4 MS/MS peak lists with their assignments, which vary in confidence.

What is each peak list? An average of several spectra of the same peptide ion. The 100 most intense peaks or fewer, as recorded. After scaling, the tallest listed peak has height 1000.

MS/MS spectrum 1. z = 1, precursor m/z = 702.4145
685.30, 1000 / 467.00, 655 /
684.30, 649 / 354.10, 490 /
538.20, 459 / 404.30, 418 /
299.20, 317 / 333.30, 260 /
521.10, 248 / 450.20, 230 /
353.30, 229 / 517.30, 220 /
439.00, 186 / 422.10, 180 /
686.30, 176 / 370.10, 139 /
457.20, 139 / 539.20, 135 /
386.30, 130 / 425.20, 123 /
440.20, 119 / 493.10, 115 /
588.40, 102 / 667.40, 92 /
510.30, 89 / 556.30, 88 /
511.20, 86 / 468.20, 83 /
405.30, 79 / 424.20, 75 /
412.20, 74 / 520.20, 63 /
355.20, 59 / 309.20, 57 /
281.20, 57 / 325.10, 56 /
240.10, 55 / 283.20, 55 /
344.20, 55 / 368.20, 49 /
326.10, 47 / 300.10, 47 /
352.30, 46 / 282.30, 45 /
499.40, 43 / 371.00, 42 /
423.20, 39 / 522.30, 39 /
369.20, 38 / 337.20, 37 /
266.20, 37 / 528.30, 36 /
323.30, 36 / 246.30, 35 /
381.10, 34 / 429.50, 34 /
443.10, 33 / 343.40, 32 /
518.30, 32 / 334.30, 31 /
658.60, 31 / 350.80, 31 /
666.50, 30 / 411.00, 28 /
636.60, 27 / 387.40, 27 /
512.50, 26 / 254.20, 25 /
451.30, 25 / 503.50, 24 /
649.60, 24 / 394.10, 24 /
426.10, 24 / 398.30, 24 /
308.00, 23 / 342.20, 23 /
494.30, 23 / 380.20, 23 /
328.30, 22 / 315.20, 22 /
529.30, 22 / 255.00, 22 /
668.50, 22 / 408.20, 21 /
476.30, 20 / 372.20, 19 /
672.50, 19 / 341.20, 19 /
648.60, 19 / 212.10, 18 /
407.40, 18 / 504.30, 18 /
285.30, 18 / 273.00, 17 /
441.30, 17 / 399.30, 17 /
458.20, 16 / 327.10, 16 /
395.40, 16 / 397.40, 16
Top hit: NAIASVK, probability 0.99
Modified residues: none | Protein match: L-serine dehydratase 1 (sdaA, P16095) | Order not shown by the fragments: none
Matched peaks: prec-H2O 684.30, b6-H2O 538.20, y4 404.30, b3 299.20, y3 333.30, y5 517.30, b4 370.10, b5 457.20, b6-H2O 13C 539.20, y4-H2O 386.30, y6 588.40, b6 556.30, y4 13C 405.30, b4 13C 371.00, y5 13C 518.30, y4-H2O 13C 387.40, b5 13C 458.20

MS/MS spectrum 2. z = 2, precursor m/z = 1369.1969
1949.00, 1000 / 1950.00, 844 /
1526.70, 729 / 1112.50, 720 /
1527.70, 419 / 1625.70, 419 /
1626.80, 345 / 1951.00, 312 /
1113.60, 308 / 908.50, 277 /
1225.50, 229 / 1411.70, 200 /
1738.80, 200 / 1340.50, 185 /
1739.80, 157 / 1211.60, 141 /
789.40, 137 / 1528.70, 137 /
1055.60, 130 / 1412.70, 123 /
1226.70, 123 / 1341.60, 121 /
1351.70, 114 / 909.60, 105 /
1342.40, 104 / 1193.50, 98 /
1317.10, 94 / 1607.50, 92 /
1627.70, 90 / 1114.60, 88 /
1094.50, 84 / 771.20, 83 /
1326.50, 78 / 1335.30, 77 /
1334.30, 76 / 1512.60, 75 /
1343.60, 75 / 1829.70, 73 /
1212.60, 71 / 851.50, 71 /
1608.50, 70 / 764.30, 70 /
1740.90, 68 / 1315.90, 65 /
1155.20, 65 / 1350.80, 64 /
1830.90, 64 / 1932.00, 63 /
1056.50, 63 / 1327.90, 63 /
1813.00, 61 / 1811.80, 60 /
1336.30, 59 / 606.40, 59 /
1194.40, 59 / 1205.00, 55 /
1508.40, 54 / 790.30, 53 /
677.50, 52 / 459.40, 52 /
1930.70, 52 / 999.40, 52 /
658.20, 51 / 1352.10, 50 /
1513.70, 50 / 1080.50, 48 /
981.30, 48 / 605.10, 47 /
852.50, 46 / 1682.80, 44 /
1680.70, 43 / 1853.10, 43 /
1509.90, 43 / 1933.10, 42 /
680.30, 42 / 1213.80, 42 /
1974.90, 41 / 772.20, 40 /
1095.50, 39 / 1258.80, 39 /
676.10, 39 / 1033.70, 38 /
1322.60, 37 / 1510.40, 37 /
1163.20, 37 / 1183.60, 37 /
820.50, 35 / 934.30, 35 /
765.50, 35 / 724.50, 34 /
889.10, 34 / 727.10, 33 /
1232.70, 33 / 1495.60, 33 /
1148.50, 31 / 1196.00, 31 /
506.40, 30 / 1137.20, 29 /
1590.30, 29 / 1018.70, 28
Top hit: ITDVC[Carbamidomethyl]SLPLLVDADIGFGSSAFNVAR, probability 0.99
Modified residues: carbamidomethylation on C5 | Protein match: 2-methylisocitrate lyase (prpB, P77541) | Order not shown by the fragments: I1-V4, C5-S6, P8-L9, I15-G16, N23-R26
Matched peaks: y19 1949.00, y19 13C 1950.00, y15 1526.70, y11 or b10 1112.50, y15 13C 1527.70, y16 1625.70, y16 13C 1626.80, y9 908.50, y12 1225.50, y14 1411.70, y17 1738.80, y13 1340.50, y17 13C 1739.80, b11 1211.60, b7 789.40, y10 1055.60, y14 13C 1412.70, y12 13C 1226.70, y13 13C 1341.60, y9 13C 909.60, b11-H2O 1193.50, b10-H2O or y11-H2O 1094.50, b7-H2O 771.20, b12 1326.50, b14 1512.60, b11 13C 1212.60, y8 851.50, y7 764.30, y22^2+ 1155.20, y19-NH3 1932.00, y10 13C 1056.50, b17-H2O 13C 1813.00, b17-H2O 1811.80, y5 606.40, b11-H2O 13C 1194.40, b7 13C 790.30, y6 677.50, y4 459.40, b9 999.40, b6-H2O 658.20, b14 13C 1513.70, y8 13C 852.50, b16 1682.80, y19-NH3 13C 1933.10, b7-H2O 13C 772.20, b6 676.10, y13-H2O 1322.60, a11 1183.60

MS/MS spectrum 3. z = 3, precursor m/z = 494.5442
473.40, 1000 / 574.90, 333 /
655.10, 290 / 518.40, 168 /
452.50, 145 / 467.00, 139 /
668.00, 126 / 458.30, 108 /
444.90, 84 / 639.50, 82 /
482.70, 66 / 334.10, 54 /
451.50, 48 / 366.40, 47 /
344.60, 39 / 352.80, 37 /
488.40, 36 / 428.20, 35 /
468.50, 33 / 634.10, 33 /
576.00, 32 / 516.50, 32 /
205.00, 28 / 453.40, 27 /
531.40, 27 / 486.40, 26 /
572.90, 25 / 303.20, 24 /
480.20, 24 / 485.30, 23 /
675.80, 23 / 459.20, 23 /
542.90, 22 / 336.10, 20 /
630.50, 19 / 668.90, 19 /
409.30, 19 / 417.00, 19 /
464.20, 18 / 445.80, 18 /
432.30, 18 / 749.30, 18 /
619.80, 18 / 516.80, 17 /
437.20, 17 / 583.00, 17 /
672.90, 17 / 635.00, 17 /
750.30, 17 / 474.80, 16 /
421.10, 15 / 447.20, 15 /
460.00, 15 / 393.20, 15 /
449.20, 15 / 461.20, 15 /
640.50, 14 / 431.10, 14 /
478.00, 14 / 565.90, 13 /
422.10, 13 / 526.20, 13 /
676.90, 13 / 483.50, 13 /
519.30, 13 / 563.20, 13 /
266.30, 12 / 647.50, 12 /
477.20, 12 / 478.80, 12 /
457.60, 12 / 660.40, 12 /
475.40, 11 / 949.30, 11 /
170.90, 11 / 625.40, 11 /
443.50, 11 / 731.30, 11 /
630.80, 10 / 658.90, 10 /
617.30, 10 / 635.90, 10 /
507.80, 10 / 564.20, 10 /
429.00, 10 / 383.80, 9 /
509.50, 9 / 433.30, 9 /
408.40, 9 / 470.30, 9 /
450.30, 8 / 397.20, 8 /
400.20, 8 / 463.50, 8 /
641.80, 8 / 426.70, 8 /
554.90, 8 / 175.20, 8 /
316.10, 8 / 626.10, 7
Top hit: M[Oxidation]GELM[Oxidation]AESHASMR, probability 0.60; else M[Oxidation]GELMAESHASM[Oxidation]R, probability 0.40
The site of the modification is ambiguous.
Protein match: Galactokinase (galK, P0A6T3)
Matched peaks (top candidate): y10^2+ 574.90, y9^2+ 518.40, y12^2+ 668.00, y8^2+ 444.90, y11^2+ 639.50, b3 334.10, y6^2+ 344.60, b2 205.00

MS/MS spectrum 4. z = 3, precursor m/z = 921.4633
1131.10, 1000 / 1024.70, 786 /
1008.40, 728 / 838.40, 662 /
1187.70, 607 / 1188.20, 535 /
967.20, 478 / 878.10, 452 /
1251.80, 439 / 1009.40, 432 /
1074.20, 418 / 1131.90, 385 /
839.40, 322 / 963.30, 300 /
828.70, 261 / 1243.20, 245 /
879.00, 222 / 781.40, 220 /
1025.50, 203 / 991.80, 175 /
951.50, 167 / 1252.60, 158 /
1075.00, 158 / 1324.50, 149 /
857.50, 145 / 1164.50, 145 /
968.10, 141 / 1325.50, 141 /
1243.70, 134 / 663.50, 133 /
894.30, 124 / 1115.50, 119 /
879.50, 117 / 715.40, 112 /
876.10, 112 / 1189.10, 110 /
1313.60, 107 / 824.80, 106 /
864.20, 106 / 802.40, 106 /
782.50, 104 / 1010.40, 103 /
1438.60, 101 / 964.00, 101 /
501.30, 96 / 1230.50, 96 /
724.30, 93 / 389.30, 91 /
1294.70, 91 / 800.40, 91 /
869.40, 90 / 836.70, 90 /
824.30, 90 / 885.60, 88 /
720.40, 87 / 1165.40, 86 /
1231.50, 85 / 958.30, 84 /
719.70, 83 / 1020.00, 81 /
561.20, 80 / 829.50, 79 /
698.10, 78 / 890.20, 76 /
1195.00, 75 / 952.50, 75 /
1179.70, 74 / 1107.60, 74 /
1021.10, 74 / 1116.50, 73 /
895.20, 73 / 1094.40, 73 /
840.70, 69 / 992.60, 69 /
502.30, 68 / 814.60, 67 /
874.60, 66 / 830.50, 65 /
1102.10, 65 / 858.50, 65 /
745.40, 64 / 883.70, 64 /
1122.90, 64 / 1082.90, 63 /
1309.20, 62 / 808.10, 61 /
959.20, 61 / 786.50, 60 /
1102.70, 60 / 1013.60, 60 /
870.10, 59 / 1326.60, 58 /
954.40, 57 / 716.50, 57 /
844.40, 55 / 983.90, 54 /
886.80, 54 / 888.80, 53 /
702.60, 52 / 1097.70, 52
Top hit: M[Oxidation]LQLNVDERPLIC[Carbamidomethyl]GVGLGGYWAER, probability 0.99
Modified residues: oxidation on M1 and carbamidomethylation on C13 | Protein match: UPF0227 protein YcfP (ycfP, P0A8E1) | Order not shown by the fragments: M1-L2, E8-R9, P10-I12, W21-E23
Matched peaks: y20^2+ 1131.10, y18^2+ 1024.70, y9 1008.40, y7 838.40, y21^2+ 1187.70, y17^2+ 967.20, b15^2+ 878.10, y22^2+ 1251.80, y9 13C 1009.40, y19^2+ 1074.20, y7 13C 839.40, b17^2+ 963.30, b14^2+ 828.70, y6 781.40, b18^2+ 991.80, y8 951.50, y12 1324.50, y11 1164.50, y12 13C 1325.50, b9 1115.50, b6 715.40, y15^2+ 824.80, a7 802.40, y6 13C 782.50, y5 724.30, b3 389.30, b23^2+ 1294.70, b13^2+ 800.40, y11 13C 1165.40, y13^2+ or b12^2+ 719.70, b19^2+ 1020.00, y4 561.20, y8 13C 952.50, y10 1107.60, b9 13C 1116.50, b6 13C 716.50

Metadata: Species of origin: Escherichia coli. Fragment ions were generated by CID. Fragments were measured at unit resolution, so match them within 0.5 m/z.